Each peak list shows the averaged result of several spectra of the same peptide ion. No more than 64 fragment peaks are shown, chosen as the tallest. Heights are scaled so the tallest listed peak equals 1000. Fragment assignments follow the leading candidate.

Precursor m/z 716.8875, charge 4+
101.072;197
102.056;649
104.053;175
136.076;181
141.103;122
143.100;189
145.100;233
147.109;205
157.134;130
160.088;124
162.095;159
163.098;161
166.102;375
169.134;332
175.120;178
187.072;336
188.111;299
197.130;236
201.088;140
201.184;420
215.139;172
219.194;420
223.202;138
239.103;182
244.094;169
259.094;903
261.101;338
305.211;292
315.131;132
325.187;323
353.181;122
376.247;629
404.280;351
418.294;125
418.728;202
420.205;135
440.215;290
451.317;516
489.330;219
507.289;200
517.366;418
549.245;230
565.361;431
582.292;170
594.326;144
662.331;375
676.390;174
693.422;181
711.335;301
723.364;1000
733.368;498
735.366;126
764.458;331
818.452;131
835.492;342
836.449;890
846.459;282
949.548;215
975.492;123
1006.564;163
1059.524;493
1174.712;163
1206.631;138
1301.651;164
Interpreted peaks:
- 101.07: immonium Q
- 102.06: immonium E
- 104.05: immonium M
- 305.21: tag ion
- 315.13: int(QDA)
- 325.19: int(PVQ)
- 376.25: b1+
- 440.22: int(PVQD)
- 451.32: y1+
- 507.29: b2+
- 565.36: y2+
- 582.29: int(PVQDAA)
- 594.33: b3+
- 676.39: y3-NH3+
- 693.42: y3+
- 723.36: b4+
- 764.46: y4+
- 835.49: y5+
- 836.45: b5+
- 949.55: b6+
- 1006.56: b7+
- 1206.63: b9+
Best match: [iTRAQ8plex]-AMSELLGEAPVQDAAEIAAQNK[iTRAQ8plex] - 0.99
Molecular formula: C109[13C]14H206N32[15N]2O41S
Share of listed intensity explained: 42%
Cleavages seen: 13 of 21
Source protein: PTS system N-acetylmuramic acid-specific EIIBC component (murP, P77272)
Protein positions: 78-99
Organism: Escherichia coli
Stretches of unproven order: E8-A9, P10-I17

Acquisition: Sample organism: Escherichia coli. Fragmentation = HCD.